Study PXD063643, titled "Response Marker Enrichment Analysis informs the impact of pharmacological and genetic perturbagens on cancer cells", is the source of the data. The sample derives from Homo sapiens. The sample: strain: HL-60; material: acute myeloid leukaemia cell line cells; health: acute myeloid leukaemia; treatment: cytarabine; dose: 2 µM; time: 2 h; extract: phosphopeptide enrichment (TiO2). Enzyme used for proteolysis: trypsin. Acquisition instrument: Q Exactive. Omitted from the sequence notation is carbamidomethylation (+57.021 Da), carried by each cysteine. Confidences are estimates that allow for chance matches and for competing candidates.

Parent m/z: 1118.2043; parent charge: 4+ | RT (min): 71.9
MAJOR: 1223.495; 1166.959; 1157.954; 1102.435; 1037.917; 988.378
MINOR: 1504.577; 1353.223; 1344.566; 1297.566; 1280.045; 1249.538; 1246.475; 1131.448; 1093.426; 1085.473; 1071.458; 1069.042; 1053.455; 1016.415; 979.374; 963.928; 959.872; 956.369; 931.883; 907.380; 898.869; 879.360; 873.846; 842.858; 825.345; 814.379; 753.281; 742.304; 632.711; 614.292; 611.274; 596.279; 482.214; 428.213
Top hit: EGIQWEAKEDNS[Phospho]EGEEILEEVGGDLEEEDDHHMEFCR
Match confidence: confident
Mods: phosphorylation on S12 | Calculated mass: 4468.7897 Da | Error: -0.4 ppm | Explained intensity: 93% | Bonds covered: 19 of 36 | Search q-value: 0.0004 | From protein: Chromodomain-helicase-DNA-binding protein 4 (CHD4, Q14839) | Protein positions: 417-453 | Taxon: Homo sapiens | Observed mass: 4468.788 Da
Fragment matches: 428.213 (b4), 482.214 (y3), 596.279 (b5-H2O), 614.292 (b5), 742.304 (y5), 814.379 (b7), 842.858 (b15-H3PO4^2+), 873.846 (y13^2+), 879.360 (y6), 907.380 (b16-H3PO4^2+), 956.369 (b16^2+), 959.872 (y15^2+), 963.928 (b17-H3PO4^2+), 979.374 (y16-H2O^2+), 988.378 (y16^2+), 1016.415 (y7), 1037.917 (y17^2+), 1093.426 (y18-H2O^2+), 1102.435 (y18^2+), 1131.448 (y8), 1157.954 (y19-H2O^2+), 1166.959 (y19^2+), 1223.495 (y20^2+), 1246.475 (y9), 1280.045 (y21^2+), 1344.566 (y22^2+), 1504.577 (y11)